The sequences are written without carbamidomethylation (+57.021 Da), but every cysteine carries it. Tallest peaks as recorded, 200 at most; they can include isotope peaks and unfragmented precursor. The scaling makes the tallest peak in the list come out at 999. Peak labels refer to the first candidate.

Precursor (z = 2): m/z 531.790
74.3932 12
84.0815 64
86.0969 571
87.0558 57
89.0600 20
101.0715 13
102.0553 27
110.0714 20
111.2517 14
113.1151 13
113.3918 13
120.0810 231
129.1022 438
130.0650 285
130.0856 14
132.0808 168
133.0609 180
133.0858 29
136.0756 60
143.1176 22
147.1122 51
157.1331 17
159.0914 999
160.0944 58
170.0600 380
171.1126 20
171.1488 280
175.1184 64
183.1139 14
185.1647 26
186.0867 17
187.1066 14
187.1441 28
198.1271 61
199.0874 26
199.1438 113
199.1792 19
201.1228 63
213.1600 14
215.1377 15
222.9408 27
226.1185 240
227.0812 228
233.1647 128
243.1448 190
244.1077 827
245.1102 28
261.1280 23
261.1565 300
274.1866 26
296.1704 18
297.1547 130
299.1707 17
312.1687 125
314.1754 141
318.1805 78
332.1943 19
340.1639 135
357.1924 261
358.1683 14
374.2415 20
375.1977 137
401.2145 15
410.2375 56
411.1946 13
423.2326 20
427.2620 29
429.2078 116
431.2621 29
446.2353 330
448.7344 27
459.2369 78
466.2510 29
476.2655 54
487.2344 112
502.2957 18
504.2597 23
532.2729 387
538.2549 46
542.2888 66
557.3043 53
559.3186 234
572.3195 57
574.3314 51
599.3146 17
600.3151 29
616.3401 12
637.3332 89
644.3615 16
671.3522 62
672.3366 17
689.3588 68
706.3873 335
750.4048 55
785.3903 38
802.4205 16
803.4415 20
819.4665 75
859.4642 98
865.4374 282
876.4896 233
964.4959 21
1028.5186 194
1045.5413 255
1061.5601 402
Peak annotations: immonium K-NH3 84.08, immonium L/I 86.10, immonium N 87.06, immonium F 120.08, y1+ 133.06, int(GL-CO) 143.12, immonium W 159.09, immonium W 13C 160.09, int(GL) 171.11, int(AN) 186.09, y2-H2O+ 243.14, b2+ 244.11, b2+ 13C 245.11, y2+ 261.16, int(IAN) 299.17, int(GLF) 318.18, int(FIA) 332.19, b3+ 357.19, y3-NH3+ 358.17, int(LFI) 374.24, y3+ 375.20, y7++ 410.24, y4-NH3+ 429.21, int(GLFI) 431.26, y4+ 446.24, a4+ 476.27, b4+ 504.26, y5-NH3+ 542.29, y5+ 559.32, y6-NH3+ 689.36, y6+ 706.39, b7-NH3+ 785.39, b7+ 802.42, y7+ 819.47, y8-NH3+ 859.46, y8+ 876.49
Best candidate: WGLFIANKN
ID confidence: 0.99
Formula: C51H75N13O12
Cleavages seen: 8 of 8
Neutral mass: 1061.565 Da
Order not shown by the fragments: none

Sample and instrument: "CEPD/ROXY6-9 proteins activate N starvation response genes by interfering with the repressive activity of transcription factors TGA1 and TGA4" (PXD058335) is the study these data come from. The sample material stems from Arabidopsis thaliana. The sample: strain: Col-0; material: root; treatment: biotin 150 µM, 1 h; extract: streptavidin pull-down of biotinylated proteins. For digestion, trypsin was used. Spectra from Q Exactive HF. Note that fragments of known charge are reported as if singly charged.